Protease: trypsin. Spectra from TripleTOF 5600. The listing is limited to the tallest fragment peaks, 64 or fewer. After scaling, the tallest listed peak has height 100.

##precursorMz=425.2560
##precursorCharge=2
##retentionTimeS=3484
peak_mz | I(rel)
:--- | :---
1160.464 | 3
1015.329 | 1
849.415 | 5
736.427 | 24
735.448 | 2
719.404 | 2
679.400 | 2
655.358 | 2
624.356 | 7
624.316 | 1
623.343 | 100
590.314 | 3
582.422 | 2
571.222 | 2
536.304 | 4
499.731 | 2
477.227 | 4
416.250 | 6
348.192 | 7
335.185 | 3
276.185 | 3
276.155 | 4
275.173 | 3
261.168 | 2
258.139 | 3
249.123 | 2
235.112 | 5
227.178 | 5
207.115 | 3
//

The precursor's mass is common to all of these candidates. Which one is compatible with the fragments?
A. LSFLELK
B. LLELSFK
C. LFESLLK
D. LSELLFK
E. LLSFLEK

Which one? E, LLSFLEK. Matched b and y ions by option: 3 for A, 3 for B, 3 for C, 1 for D and 5 for E.

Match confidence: good, 95%
Peak labels: [(276.155, "y(2)"), (536.304, "y(4)"), (623.343, "y(5)"), (736.427, "y(6)"), (227.178, "b(2)"), (719.404, "y(6)-NH3"), (416.250, "precursor-H2O(2+)"), (348.192, "internal LSF")]